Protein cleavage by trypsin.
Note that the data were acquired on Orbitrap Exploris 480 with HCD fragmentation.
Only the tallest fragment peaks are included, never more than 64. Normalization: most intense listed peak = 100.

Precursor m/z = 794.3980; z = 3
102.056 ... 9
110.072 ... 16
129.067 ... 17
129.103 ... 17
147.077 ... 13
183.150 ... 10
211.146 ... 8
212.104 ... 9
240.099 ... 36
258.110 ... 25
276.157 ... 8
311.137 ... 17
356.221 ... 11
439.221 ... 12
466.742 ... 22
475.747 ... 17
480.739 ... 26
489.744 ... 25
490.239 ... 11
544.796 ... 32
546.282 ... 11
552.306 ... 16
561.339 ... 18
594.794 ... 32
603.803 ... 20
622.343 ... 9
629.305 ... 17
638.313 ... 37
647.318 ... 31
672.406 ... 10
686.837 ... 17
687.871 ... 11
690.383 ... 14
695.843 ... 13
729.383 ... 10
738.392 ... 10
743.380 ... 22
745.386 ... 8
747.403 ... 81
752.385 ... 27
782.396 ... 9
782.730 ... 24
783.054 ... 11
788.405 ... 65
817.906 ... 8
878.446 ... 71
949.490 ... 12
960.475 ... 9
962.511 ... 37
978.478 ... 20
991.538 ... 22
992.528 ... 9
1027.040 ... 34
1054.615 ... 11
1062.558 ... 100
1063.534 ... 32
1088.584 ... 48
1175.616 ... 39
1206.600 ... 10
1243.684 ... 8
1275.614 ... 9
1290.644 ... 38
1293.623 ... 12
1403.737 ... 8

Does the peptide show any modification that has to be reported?
No, none.

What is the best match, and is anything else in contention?
EQAEGGRLHIDSPLMGESLVSR
Confidence: strong, 90%
Alternatives: n/a

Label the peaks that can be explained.
mz,ion
102.06,a1
110.07,Imm-H
183.15,internal-PL-CO
211.15,internal-PL
240.10,b2-H2O
258.11,b2
311.14,b3-H2O
480.74,b9-H2O++
489.74,b9++
544.80,y10++
546.28,b10++
561.34,y5
594.79,b11-H2O++
603.80,b11++
638.31,b12-H2O++
647.32,b12++
686.84,b13-H2O++
690.38,y6
695.84,b13++
743.38,b14-H2O++
747.40,y7
752.39,b14++
788.41,p-H2O+++
817.91,b15++
878.45,y8
960.48,b9-H2O
962.51,y18++
978.48,b9
991.54,y9
1027.04,y19++
1062.56,y20++
1088.58,y10
1175.62,y11
1206.60,b11
1275.61,b12-H2O
1290.64,y12
1293.62,b12
1403.74,y13

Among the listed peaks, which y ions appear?
y5, y6, y7, y8, y9, y10, y11, y12, y13, y18, y19 and y20.

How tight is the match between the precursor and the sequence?
We calculate m/z 794.4008, so the error is -3.5 ppm.

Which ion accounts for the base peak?
mz=1062.558; ion=y20++; description=the last 20 residues (AEGGRLHIDSPLMGESLVSR), charge 2+

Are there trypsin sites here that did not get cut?
Missed cleavages: 1; C-terminal to R7.